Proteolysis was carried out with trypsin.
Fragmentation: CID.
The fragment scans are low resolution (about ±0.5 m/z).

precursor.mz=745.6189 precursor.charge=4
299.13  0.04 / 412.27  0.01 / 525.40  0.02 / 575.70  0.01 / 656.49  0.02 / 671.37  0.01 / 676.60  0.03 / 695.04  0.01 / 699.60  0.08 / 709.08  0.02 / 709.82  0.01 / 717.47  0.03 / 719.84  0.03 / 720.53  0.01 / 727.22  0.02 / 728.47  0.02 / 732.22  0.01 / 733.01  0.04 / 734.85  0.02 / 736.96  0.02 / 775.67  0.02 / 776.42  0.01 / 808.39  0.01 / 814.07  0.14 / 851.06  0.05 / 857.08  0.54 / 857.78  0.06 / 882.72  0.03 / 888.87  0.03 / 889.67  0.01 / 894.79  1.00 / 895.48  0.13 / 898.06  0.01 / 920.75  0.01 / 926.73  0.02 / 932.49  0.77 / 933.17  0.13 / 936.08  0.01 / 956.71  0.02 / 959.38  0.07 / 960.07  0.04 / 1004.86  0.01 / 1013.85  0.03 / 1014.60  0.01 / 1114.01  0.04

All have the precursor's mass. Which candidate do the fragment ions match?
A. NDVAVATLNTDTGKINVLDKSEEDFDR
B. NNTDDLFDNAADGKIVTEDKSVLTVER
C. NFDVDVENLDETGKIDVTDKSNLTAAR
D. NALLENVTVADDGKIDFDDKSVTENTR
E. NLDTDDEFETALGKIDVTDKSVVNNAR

It's D: NALLENVTVADDGKIDFDDKSVTENTR.

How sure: almost certain
Assigned peaks:
299.13 b3
525.40 y9(2+)
709.08 y19(3+)
814.07 y22(3+)
857.08 y23(3+)
894.79 y24(3+)
932.49 y25(3+)
1013.85 y18(2+)